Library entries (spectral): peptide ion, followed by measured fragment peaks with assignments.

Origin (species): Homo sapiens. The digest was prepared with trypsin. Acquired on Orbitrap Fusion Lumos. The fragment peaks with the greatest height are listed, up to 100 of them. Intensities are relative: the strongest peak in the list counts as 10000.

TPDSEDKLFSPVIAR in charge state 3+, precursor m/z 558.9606
(141.102, 883)
(143.117, 3242)
(147.112, 1832)
(155.081, 888)
(157.097, 786)
(159.076, 760)
(159.091, 2717)
(169.133, 4573)
(171.112, 4189) [a2]
(173.128, 1735)
(175.118, 2620) [y1]
(178.221, 977)
(183.149, 2590)
(185.092, 663)
(185.840, 598)
(187.144, 994)
(197.128, 4885)
(199.107, 2534) [b2]
(201.124, 896)
(211.144, 3303)
(213.087, 1572)
(215.138, 1237)
(225.322, 627)
(226.154, 754)
(227.103, 941)
(229.117, 711)
(233.165, 1238)
(246.154, 823) [y2]
(254.149, 2426)
(258.145, 1089)
(260.198, 1761)
(278.184, 2781) [y5^2]
(300.127, 898)
(300.194, 1248)
(304.159, 1268)
(310.213, 4114) [internal-PVI]
(352.122, 652)
(359.239, 767) [y3]
(403.230, 958)
(416.287, 776)
(417.246, 942)
(458.306, 1471) [y4]
(476.800, 712)
(496.245, 1093)
(502.282, 6636)
(525.281, 2097) [y14^3]
(531.291, 2961)
(546.289, 1360)
(555.278, 1084)
(555.362, 6440) [y5]
(631.379, 1871)
(642.393, 4170) [y6]
(643.404, 2271)
(660.332, 6899)
(672.343, 817)
(681.369, 1316) [y12^2]
(681.884, 1042)
(694.352, 7983)
(730.366, 988) [y13-NH3^2]
(738.892, 2408) [y13^2]
(745.410, 1018)
(746.410, 3535)
(773.317, 844) [b7]
(787.408, 1096) [y14^2]
(787.930, 1087)
(789.459, 5771) [y7]
(807.434, 10000)
(815.412, 961)
(846.409, 8276)
(859.504, 1495)
(890.506, 1604)
(902.539, 1716) [y8]
(906.502, 7202)
(945.517, 1033)
(946.524, 5806)
(959.496, 2230)
(1003.547, 2576)
(1017.559, 2336)
(1019.546, 1761)
(1020.588, 798)
Estimated confidence: 0.99